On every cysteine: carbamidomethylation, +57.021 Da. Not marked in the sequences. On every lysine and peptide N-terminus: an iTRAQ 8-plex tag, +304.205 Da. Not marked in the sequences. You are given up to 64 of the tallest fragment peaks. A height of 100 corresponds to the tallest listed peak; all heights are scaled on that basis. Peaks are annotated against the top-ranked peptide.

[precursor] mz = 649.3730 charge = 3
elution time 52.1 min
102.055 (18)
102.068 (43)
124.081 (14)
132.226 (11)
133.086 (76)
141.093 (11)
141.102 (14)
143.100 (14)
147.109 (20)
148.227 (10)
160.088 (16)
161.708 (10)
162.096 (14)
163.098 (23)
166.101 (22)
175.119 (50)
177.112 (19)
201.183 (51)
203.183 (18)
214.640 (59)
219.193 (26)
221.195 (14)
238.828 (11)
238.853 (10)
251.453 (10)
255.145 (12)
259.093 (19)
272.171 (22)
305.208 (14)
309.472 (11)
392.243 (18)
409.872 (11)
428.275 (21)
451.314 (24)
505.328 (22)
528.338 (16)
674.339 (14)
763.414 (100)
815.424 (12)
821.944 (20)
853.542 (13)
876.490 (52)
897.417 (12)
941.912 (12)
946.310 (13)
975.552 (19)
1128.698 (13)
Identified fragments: y1+ 175.12, y2+ 272.17, y3+ 428.28, y3++ 214.64, y5+ 674.34, b1+ 392.24, b2+ 505.33, b4+ 763.41, b5+ 876.49, b6+ 975.55, y2-NH3+ 255.15, imm E 102.06
Matches:
1) SIEELVVVVMDRPR - confident
PTMs: only the fixed ones
Calculated monoisotopic mass: 1945.0973 Da
Error: -0.1 ppm
Matched intensity: 39%
Cleavages seen: 9 of 13
From protein: D-fructose 1,6-bisphosphatase class 2/sedoheptulose 1,7-bisphosphatase (MAE_30020, B0JKN5)
Measured neutral mass: 1945.097 Da
Order not shown by the fragments: M10-D11

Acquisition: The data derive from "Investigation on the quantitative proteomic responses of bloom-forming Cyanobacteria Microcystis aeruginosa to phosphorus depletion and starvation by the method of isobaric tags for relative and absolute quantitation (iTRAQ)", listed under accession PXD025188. Biological source: Microcystis aeruginosa. Experimental condition: strain: FACHB-905; material: cells; medium: BG-11 with varied phosphorus; time: 7 days; mixed conditions: phosphorus 5.4 mg/L (2 replicates), 0.054 mg/L (3 replicates), 0 mg/L (3 replicates); fraction: SCX fraction 10. The digest was prepared with trypsin. Instrument and fragmentation method: Q Exactive HF, HCD.